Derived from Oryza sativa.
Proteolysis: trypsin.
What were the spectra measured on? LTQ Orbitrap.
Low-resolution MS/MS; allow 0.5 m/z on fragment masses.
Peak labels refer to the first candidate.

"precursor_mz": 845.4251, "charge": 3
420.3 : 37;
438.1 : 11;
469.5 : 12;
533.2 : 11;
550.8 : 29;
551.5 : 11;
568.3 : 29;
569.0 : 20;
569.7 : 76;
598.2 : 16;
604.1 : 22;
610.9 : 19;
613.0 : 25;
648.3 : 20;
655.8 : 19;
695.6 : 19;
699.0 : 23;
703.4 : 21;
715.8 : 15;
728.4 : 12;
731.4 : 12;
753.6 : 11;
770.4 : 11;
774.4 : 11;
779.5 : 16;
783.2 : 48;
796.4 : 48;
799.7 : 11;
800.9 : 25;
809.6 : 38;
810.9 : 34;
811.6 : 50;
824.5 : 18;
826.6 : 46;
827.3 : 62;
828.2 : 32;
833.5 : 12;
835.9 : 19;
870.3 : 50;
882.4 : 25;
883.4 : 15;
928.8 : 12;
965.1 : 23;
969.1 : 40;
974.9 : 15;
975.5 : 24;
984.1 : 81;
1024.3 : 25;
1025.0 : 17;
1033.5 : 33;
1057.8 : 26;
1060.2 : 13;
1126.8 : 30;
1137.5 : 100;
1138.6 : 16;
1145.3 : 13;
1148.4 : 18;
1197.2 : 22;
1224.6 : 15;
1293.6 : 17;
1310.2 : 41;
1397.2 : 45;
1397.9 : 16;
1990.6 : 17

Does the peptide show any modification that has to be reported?
Yes. To report: carbamidomethylation on C22.

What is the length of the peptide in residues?
24 amino acid residues.

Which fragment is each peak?
420.3 (y3), 469.5 (b5), 533.2 (y4), 568.3 (b6), 569.7 (y10 2+), 613.0 (y11 2+), 648.3 (y5), 655.8 (b13 2+), 774.4 (b16-H2O 2+), 779.5 (b8-NH3), 783.2 (b16 2+), 796.4 (b8), 811.6 (y6), 826.6 (y15 2+), 827.3 (b17 2+), 870.3 (y16 2+), 882.4 (y7), 984.1 (y18 2+), 1033.5 (y19 2+), 1060.2 (y20-H2O 2+), 1137.5 (y10), 1138.6 (y10 isotope), 1224.6 (y11)

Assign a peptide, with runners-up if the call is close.
GLLNAVDLSNEALSPASAYDIC[Carbamidomethyl]IK
Estimated confidence: confident, 99%

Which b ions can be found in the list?
b5, b6, b8, b13, b16 and b17.

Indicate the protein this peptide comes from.
Ornithine aminotransferase, mitochondrial (OAT, Q10G56), residues 379 to 402; the same sequence is also encoded elsewhere (other genes: 1).